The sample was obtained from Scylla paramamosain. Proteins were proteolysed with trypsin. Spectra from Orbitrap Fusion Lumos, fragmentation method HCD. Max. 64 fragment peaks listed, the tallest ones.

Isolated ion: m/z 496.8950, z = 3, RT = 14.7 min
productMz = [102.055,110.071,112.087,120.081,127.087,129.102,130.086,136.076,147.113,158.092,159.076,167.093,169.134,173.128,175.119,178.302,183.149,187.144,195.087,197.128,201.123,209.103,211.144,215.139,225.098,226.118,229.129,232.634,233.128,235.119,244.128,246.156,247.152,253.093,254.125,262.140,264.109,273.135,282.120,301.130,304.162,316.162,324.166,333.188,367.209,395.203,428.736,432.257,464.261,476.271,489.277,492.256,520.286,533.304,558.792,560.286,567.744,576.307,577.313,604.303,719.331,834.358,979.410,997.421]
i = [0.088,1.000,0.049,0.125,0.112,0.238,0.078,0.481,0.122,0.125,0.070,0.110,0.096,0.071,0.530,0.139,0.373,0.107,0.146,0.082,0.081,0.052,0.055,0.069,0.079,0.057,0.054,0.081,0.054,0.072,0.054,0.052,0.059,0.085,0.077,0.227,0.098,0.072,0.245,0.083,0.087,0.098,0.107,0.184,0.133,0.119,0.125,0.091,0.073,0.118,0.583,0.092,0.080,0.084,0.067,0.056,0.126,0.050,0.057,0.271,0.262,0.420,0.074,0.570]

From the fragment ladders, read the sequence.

The neutral mass calculated from the precursor m/z 496.8950 and charge 3+ is 1487.663 Da.

Series: y; read from: C-terminus; start: water plus a proton (19.018):
y1 175.119: +156.101 = R
y2 246.156: +71.037 = A
y3 333.188: +87.032 = S
y4 432.257: +99.069 = V
y5 489.277: +57.020 = G
y6 604.303: +115.026 = D
y7 719.331: +115.028 = D
y8 834.358: +115.027 = D
y9 997.421: +163.063 = Y
Step from the final y ion to the whole peptide (MH+): 491.25 = a gap (residues unknown)

For the b series, read from the N-terminus and start from a proton (1.007):
b2 211.144: +210.137 = a gap (could be L/I + P, in either order)
b 492.256: +281.112 = a gap (residues unknown)

Result: [210.137][281.112]YDDDGVSAR, incomplete where a mass is shown.

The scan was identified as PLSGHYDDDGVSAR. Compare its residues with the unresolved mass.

210.137 = PL (calculated 210.137)
281.112 = SGH (calculated 281.112)
Its calculated mass is 1487.664 Da, and the precursor gives 1487.663.

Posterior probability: 99%
Annotated peaks:
* 110.071 = imm. H
* 112.087 = imm. R-NH3
* 136.076 = imm. Y
* 158.092 = y1-NH3
* 159.076 = internal-SA
* 167.093 = internal-GH-CO
* 173.128 = internal-LS-CO
* 175.119 = y1
* 183.149 = a2
* 195.087 = internal-GH
* 201.123 = internal-LS
* 211.144 = b2
* 226.118 = internal-GVS-H2O
* 229.129 = y2-NH3
* 244.128 = internal-GVS
* 246.156 = y2
* 264.109 = internal-SGH-H2O
* 273.135 = internal-HY-CO
* 282.120 = internal-SGH
* 301.130 = internal-HY
* 316.162 = y3-NH3
* 333.188 = y3
* 395.203 = internal-LSGH
* 432.257 = y4
* 464.261 = a5
* 489.277 = y5
* 492.256 = b5
* 567.744 = y10++
* 604.303 = y6
* 719.331 = y7
* 834.358 = y8
* 979.410 = y9-H2O
* 997.421 = y9